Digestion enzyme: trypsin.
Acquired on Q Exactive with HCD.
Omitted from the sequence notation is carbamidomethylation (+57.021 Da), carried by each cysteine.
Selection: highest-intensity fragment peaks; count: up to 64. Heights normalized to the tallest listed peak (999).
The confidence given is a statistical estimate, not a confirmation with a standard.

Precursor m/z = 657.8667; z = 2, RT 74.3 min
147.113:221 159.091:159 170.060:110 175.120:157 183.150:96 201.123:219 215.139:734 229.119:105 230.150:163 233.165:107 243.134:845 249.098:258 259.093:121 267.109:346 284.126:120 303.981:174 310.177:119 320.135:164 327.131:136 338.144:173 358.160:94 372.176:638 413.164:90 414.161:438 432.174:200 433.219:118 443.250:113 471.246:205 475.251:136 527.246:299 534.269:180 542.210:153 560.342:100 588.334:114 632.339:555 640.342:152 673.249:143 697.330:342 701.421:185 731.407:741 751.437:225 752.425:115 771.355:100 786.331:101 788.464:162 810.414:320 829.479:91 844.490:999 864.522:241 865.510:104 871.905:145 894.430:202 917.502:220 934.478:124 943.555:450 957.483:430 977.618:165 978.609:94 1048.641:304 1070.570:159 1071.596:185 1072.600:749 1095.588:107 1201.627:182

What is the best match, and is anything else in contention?
  LEEVLVNELTR | 0.99

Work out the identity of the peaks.
175.120 -> y1; 201.123 -> int EV-28; 215.139 -> a2; 229.119 -> int EV; 243.134 -> b2; 259.093 -> int EE; 358.160 -> int EEV; 372.176 -> b3; 443.250 -> a4; 471.246 -> b4; 632.339 -> y5; 731.407 -> y6; 844.490 -> y7; 943.555 -> y8; 1072.600 -> y9
Likely also present: TKPADEEMLFIYSHYK [z=3] - 147.113 -> y1; 230.150 -> b2; 310.177 -> y2; 534.269 -> y4; 697.330 -> y5; 771.355 -> b7; 810.414 -> y6; 957.483 -> y7; 1070.570 -> y8